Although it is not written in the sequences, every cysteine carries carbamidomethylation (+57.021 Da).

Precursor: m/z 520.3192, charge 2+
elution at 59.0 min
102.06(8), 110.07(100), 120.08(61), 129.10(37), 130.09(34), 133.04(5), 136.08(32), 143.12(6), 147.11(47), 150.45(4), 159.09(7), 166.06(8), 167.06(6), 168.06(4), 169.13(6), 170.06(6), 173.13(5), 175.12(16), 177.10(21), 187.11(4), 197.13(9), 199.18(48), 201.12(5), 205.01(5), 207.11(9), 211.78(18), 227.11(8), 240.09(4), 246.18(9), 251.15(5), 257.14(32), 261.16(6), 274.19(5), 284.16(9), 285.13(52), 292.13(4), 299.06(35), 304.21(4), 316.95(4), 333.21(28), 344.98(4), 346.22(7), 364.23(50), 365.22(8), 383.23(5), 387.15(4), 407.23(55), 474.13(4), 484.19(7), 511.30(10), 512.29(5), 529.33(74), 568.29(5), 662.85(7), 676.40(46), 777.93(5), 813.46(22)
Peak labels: 147.11 = y1, 246.18 = y2, 333.21 = y3, 529.33 = y5, 676.40 = y6, 813.46 = y7, 407.23 = y7++, 364.23 = b3, 511.30 = b4, 129.10 = y1-H2O, 130.09 = y1-NH3, 346.22 = b3-H2O, 199.18 = a2, 169.13 = int. PV-CO, 187.11 = int. VS, 197.13 = int. PV, 251.15 = int. IH, 257.14 = int. HF-CO, 284.16 = int. PVS, 285.13 = int. HF, 383.23 = int. PVSV, 110.07 = imm H, 120.08 = imm F
Likeliest peptide: LIHFPVSVK
Confidence: 99%
PTMs: none | Theoretical neutral mass: 1038.6226 Da | Precursor error: +1.2 ppm | Matched intensity: 73% | Cleavages seen: 6 of 8 | Stretches of unproven order: P5-V6

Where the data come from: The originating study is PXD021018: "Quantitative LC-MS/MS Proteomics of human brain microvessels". Biological source: Homo sapiens. Label-free quantitative proteomics of microvessels isolated from human brain samples to measure drug-metabolizing enzymes, transporters and other proteins for use in physiologically based pharmacokinetic models. The samples are individual donor brains. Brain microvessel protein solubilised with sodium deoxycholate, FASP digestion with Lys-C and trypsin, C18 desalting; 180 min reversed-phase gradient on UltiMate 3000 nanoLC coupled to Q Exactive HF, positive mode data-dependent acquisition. Experimental condition: material: brain microvessels; extract: tryptic peptides (FASP). The peptides result from digestion with trypsin. Instrument used: Q Exactive HF. Fragmentation used: HCD.